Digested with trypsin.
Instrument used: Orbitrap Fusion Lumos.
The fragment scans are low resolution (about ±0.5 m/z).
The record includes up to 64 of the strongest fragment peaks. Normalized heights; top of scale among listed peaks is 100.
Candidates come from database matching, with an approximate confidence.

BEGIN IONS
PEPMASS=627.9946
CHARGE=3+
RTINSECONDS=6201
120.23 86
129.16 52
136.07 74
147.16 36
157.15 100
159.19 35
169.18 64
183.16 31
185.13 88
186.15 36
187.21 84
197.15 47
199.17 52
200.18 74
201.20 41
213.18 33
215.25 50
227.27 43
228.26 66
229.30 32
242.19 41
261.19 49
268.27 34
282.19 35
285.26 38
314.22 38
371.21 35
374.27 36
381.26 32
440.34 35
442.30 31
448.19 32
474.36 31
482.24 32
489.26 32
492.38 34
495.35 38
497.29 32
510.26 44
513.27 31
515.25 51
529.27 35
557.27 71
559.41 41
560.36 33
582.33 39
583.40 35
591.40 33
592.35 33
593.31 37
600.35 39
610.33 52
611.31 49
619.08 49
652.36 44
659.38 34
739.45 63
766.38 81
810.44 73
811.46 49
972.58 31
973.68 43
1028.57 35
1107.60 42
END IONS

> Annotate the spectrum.
y_1 +K (147.16); y_2 +N (261.19); y_3 +I (374.27); y_4 +D (489.26); y_5 +Y (652.36); y_6 +N (766.38); y_10 (1107.60); b_2 +AL (185.13); b_3 +G (242.19); y_1-H2O (129.16); a_2 (157.15); imm(Y) (136.07)

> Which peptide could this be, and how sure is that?
ALGAYSLVGANVNYDINK
P(correct): 99%

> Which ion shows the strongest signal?
The annotation at m/z 157.15 is a_2, which stands for the first 2 residues (AL), charge 1+, minus CO.